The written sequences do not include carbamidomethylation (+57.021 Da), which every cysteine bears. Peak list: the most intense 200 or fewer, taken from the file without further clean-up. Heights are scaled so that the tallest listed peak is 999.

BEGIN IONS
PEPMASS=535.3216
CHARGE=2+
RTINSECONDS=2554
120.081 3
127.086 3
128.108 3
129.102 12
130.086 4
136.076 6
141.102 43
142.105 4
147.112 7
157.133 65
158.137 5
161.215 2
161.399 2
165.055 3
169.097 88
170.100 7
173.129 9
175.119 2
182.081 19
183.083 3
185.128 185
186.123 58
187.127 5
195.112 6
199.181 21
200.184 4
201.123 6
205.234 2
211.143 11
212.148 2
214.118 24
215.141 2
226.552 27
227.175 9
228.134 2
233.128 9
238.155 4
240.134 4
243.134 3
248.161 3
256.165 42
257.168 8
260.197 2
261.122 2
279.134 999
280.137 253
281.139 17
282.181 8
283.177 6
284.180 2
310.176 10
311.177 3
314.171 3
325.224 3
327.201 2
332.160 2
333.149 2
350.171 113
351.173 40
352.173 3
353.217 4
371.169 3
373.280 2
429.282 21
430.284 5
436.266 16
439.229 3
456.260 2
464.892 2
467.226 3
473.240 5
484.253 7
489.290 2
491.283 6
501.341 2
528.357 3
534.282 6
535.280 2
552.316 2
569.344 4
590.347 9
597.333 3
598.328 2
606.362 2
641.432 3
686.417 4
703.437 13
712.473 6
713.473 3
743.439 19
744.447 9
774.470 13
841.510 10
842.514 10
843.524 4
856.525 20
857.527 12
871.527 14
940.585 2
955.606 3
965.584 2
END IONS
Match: NVIGGQGAIIK
Estimated confidence: about even
Annotated peaks:
- 129.102: y1-H2O
- 130.086: y1-NH3
- 147.112: y1
- 186.123: a2
- 187.127: a2 13C
- 214.118: b2
- 260.197: y2
- 310.176: b3-NH3
- 311.177: b3-NH3 13C
- 327.201: b3
- 373.280: y3
- 501.341: y5
- 686.417: y7
- 743.439: y8
- 744.447: y8 13C
- 856.525: y9
- 857.527: y9 13C
- 955.606: y10

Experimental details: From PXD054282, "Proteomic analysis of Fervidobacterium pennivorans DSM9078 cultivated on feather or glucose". Organism: Fervidobacterium pennivorans DSM 9078. Conditions of this sample: strain: DSM 9078; genome: CP003260. Protease used: trypsin. Instrument = Orbitrap Exploris 480.